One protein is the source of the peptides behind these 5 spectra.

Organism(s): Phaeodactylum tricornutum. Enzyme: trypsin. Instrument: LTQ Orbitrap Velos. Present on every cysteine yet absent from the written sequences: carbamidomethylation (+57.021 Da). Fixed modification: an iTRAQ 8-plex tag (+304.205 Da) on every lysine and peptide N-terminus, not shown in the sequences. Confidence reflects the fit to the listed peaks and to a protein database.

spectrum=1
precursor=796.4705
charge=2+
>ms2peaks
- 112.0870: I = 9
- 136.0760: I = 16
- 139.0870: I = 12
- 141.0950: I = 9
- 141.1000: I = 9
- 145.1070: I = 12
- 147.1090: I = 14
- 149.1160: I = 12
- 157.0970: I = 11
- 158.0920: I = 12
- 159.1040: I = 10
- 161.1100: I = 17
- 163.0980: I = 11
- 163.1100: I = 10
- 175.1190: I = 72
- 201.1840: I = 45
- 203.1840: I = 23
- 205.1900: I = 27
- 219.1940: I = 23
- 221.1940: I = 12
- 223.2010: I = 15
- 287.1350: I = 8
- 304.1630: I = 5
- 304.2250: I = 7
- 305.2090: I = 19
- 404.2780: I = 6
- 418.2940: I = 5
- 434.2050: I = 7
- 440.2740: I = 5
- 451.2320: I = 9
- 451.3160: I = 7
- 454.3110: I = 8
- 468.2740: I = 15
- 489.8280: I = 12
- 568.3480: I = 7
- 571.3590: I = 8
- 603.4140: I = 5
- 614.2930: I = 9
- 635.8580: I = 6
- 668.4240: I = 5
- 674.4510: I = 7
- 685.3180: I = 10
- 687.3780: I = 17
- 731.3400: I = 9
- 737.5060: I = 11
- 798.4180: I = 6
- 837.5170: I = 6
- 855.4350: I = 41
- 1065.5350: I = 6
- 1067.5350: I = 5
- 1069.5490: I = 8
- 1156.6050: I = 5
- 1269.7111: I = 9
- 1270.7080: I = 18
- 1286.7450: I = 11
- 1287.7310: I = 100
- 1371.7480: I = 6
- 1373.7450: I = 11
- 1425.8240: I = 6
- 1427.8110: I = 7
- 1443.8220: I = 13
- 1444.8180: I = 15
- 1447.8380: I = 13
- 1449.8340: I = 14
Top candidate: KGIAYFER
Confidence: 0.99
What each peak is:
ion	m/z
immonium R-NH3	112.0870
immonium Y	136.0760
y1-NH3	158.0920
y1	175.1190
y2-NH3	287.1350
y2	304.1630
y3-NH3	434.2050
y3	451.2320
b4^2	489.8280
b5^2	571.3590
y4	614.2930
y5	685.3180
b1	737.5060
y6	798.4180
y7	855.4350

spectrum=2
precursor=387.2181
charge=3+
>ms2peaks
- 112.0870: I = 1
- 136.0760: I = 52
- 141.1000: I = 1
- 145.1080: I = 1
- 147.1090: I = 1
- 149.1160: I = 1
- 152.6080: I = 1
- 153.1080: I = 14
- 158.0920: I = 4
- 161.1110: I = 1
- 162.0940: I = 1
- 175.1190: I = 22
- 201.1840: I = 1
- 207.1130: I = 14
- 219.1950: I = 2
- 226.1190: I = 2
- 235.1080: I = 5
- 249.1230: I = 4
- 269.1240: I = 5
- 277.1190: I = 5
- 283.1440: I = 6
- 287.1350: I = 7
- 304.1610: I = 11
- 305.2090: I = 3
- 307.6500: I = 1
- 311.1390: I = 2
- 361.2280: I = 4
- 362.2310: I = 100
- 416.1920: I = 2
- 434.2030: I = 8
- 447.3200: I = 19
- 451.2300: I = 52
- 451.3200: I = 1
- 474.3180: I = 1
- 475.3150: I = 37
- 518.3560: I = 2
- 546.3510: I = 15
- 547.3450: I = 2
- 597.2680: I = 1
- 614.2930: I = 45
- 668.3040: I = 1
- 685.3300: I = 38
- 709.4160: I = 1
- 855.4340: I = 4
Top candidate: GIAYFER
Confidence: 0.99
What each peak is:
ion	m/z
immonium R-NH3	112.0870
immonium Y	136.0760
y1-NH3	158.0920
y1	175.1190
int AY-CO	207.1130
y3^2	226.1190
int AY	235.1080
int FE-CO	249.1230
int FE	277.1190
int YF-CO	283.1440
y2-NH3	287.1350
y2	304.1610
y4^2	307.6500
int YF	311.1390
b1	362.2310
y3-NH3	434.2030
a2	447.3200
y3	451.2300
b2	475.3150
a3	518.3560
b3	546.3510
y4-NH3	597.2680
y4	614.2930
y5-NH3	668.3040
y5	685.3300
b4	709.4160

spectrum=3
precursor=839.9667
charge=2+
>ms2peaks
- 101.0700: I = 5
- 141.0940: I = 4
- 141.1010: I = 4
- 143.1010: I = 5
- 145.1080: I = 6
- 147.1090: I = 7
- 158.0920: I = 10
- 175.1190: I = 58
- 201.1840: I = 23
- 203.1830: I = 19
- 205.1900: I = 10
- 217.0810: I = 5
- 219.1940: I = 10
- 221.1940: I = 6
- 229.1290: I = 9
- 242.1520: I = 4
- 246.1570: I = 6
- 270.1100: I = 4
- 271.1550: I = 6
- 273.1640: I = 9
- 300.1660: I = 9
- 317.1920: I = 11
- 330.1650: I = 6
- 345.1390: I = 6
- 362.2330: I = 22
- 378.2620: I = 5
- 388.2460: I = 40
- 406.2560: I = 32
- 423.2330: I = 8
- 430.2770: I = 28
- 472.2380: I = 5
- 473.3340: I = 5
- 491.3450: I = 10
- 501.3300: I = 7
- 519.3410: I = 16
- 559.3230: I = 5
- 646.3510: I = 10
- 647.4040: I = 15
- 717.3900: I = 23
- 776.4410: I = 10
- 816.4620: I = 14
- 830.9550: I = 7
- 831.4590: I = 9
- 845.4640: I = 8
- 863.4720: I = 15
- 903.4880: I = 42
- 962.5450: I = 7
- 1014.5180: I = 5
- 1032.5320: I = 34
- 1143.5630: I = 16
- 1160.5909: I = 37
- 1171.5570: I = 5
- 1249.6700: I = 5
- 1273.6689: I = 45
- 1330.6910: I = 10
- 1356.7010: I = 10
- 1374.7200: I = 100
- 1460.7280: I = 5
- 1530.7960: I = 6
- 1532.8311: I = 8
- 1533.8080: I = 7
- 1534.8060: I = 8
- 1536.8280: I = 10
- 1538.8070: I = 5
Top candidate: TLQESVASELAAR
Confidence: 0.99
What each peak is:
ion	m/z
immonium Q	101.0700
y1-NH3	158.0920
y1	175.1190
int ES	217.0810
y2-NH3	229.1290
int LQ	242.1520
y2	246.1570
y3-NH3	300.1660
y3	317.1920
int SEL	330.1650
int QES	345.1390
a1	378.2620
b1	406.2560
y4	430.2770
a2	491.3450
b2-H2O	501.3300
b2	519.3410
y5	559.3230
y6	646.3510
b3	647.4040
y7	717.3900
b4	776.4410
y8	816.4620
precursor-H2O^2	830.9550
precursor-NH3^2	831.4590
b5-H2O	845.4640
b5	863.4720
y9	903.4880
b6	962.5450
y10-H2O	1014.5180
y10	1032.5320
y11-NH3	1143.5630
y11	1160.5909
b9	1249.6700
y12	1273.6689

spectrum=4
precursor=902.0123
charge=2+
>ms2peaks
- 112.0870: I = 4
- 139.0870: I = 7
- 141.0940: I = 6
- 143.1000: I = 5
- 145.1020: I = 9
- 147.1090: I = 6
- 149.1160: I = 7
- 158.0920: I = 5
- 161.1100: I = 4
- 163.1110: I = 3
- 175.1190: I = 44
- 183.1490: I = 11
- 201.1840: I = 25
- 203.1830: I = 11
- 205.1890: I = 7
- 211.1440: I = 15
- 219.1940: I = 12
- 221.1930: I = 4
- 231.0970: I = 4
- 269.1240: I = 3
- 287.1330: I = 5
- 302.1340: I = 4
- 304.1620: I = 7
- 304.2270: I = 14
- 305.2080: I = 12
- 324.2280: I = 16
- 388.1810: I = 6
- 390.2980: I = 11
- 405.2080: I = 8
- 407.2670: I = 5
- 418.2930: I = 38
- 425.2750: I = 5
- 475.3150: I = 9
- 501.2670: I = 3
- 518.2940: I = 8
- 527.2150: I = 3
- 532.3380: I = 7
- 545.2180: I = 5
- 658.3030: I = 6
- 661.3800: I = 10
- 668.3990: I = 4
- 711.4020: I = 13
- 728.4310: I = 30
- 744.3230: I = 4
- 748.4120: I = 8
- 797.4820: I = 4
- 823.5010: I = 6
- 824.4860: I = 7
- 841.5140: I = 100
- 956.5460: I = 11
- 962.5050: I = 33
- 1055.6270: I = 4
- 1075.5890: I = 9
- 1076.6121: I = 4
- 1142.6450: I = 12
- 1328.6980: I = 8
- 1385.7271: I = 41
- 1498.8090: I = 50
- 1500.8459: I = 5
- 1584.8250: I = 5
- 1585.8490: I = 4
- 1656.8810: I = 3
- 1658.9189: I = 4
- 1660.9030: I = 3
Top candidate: LGGESVDLPLLTER
Confidence: 0.99
What each peak is:
ion	m/z
immonium R-NH3	112.0870
y1-NH3	158.0920
y1	175.1190
int LP-CO	183.1490
int LP	211.1440
int TE	231.0970
y2-NH3	287.1330
int SVD	302.1340
y2	304.1620
int LPL	324.2280
y3-NH3	388.1810
a1	390.2980
y3	405.2080
b1	418.2930
int PLLT	425.2750
b2	475.3150
y4-NH3	501.2670
y4	518.2940
b3	532.3380
b4	661.3800
y6-NH3	711.4020
y6	728.4310
b5	748.4120
y7-H2O	823.5010
y7-NH3	824.4860
y7	841.5140
y8	956.5460
b7	962.5050
y9	1055.6270
b8	1075.5890
y10	1142.6450
y12	1328.6980
y13	1385.7271

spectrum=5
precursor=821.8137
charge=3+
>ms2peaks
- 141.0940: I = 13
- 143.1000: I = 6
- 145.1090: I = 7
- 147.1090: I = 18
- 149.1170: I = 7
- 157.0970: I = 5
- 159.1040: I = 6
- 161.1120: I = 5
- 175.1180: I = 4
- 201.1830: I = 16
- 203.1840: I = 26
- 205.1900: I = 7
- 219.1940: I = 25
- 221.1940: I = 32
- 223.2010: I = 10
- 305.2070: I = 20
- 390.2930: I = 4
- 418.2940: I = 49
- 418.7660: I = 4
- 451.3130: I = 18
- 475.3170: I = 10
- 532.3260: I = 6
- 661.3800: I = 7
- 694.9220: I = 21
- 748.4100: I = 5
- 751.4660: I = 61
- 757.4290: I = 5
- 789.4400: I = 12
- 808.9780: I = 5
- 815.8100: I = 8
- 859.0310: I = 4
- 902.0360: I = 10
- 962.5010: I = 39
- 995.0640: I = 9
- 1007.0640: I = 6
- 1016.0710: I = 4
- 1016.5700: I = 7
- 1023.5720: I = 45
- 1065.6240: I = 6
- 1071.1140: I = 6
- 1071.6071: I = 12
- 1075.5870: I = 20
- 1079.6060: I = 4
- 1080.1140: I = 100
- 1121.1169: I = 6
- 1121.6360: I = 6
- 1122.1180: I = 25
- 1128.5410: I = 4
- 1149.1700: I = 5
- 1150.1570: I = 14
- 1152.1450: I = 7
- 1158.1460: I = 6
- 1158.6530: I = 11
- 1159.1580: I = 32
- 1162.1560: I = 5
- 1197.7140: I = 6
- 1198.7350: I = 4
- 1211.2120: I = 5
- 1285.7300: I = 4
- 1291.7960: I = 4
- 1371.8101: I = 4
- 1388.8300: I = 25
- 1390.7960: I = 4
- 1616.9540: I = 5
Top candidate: LGGESVDLPLLTEREVK
Confidence: 0.99
What each peak is:
ion	m/z
b1	418.2940
y1	451.3130
b2	475.3170
b4	661.3800
y9^2	694.9220
b5	748.4100
y10^2	751.4660
y11^2	808.9780
precursor-H2O^3	815.8100
y13^2	902.0360
b7	962.5010
y15^2	995.0640
b16^2	1007.0640
y16^2	1023.5720
y6	1065.6240
b8	1075.5870
b10	1285.7300
y8	1291.7960
y9-NH3	1371.8101
y9	1388.8300
y11	1616.9540

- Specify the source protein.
  ATP synthase gamma chain, chloroplastic (ATPC, Q41075).

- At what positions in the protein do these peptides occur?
  LGGESVDLPLLTER (115-128), LGGESVDLPLLTEREVK (115-131), KGIAYFER (178-185), GIAYFER (179-185), TLQESVASELAAR (313-325).

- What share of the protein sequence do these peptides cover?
  In residues: 38 of 370, or 10%.